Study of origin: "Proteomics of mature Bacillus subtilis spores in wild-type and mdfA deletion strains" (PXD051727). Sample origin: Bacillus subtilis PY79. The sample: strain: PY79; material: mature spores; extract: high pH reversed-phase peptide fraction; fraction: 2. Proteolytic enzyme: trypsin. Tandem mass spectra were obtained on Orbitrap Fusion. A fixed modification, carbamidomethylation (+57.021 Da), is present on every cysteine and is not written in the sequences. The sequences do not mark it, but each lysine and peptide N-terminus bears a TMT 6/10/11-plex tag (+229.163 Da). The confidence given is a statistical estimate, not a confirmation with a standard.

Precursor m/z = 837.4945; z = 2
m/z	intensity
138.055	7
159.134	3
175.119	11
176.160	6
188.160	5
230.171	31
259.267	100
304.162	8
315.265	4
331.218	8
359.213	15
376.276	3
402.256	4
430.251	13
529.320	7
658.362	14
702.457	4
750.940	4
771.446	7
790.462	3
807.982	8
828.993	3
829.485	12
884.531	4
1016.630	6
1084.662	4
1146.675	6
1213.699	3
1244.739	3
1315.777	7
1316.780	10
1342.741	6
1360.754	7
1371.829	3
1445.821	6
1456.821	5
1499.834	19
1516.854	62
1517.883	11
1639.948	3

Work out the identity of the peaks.
y1 = 175.119, whole tag = 230.171, y2 = 304.162, a1 = 331.218, b1 = 359.213, a2 = 402.256, b2 = 430.251, b3 = 529.320, b4 = 658.362, b5 = 771.446, y4 = 790.462, b6 = 884.531, y6 = 1016.630, y8 = 1244.739, y9 = 1315.777, y9 M+1 = 1316.780

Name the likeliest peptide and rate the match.
EAVEILKEER
Chance of being right: 99%